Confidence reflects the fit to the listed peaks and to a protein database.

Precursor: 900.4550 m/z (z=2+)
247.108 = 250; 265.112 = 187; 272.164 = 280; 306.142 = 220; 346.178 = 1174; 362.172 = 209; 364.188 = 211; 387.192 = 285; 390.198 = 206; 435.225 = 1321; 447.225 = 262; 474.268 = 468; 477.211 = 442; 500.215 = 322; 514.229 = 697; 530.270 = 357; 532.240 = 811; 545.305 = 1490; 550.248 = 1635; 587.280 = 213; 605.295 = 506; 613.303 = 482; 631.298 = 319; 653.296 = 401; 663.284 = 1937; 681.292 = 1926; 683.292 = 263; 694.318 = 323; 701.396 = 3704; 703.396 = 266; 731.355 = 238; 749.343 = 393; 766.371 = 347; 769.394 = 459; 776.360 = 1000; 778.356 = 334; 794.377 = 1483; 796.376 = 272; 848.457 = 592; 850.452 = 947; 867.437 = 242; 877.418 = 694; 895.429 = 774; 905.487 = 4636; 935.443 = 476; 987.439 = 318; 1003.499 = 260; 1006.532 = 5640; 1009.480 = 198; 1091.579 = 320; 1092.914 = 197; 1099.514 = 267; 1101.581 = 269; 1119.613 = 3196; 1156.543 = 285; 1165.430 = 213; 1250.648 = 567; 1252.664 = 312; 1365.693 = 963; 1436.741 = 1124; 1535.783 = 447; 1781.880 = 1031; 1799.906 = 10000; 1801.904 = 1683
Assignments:
474.268 y(4)
545.305 y(5)
701.396 y(7)
848.457 y(8)
905.487 y(9)
1006.532 y(10)
1119.613 y(11)
1250.648 y(12)
1365.693 y(13)
1535.783 y(15)
364.188 b(3)
435.225 b(4)
550.248 b(5)
681.292 b(6)
794.377 b(7)
895.429 b(8)
1099.514 b(10)
1156.543 b(11)
247.108 b(2)-H2O
346.178 b(3)-H2O
532.240 b(5)-H2O
663.284 b(6)-H2O
776.360 b(7)-H2O
877.418 b(8)-H2O
653.296 a(6)
1799.906 precursor
Possible peptides: {"YTVADMITGFGVAEAVR": 0.99}
Chemical formula: C80H126N20O25S | Calculated monoisotopic mass: 1798.8924 Da | Matched intensity: 75% | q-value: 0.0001 | Residues whose order the peaks leave open: Y1-T2, E14-R17

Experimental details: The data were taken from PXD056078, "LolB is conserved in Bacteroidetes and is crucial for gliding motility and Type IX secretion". Biological source: Flavobacterium johnsoniae. Digestion was done with trypsin. The instrument in this experiment was timsTOF Pro.